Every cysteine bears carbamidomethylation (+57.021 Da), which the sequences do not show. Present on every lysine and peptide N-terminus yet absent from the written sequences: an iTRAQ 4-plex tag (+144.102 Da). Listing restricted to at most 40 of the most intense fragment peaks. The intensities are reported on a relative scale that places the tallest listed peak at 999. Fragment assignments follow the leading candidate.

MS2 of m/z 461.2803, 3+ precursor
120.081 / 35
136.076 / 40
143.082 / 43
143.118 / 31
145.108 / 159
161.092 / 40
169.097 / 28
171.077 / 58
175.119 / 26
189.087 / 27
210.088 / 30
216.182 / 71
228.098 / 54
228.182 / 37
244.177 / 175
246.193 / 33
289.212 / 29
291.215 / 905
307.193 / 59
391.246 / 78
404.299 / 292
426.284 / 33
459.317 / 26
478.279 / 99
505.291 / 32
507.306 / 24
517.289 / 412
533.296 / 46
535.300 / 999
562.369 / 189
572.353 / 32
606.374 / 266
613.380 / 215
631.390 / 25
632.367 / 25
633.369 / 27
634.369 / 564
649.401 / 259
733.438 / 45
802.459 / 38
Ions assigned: b4 535.300 | y1 291.215 | b5 634.369 | b4-H2O 517.289 | y2 404.299 | a5 606.374 | y5 649.401 | y4 562.369 | b1 244.177 | intact tag 145.108 | b3 478.279 | b2 391.246 | a1 216.182 | int ST-H2O 171.077 | b6 733.438 | int ST-CO 161.092 | b7-H2O 802.459 | immonium F 120.081 | int ST 189.087 | y5-H2O 631.390 | a4 507.306
Assignment: VFSGVVSTGLK, 99%
Formula: C58[13C]6H108N14[15N]2O17 | Precursor mass error: -2.1 ppm | Explained intensity: 85% | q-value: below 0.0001 | Organism: Mus musculus

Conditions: The analysed material came from Mus musculus. Recorded for this sample: material: sperm; itraq mix: Cmtm4 knockout and wild type. Enzyme used for proteolysis: trypsin. The mass spectrometer used for acquisition was Q Exactive.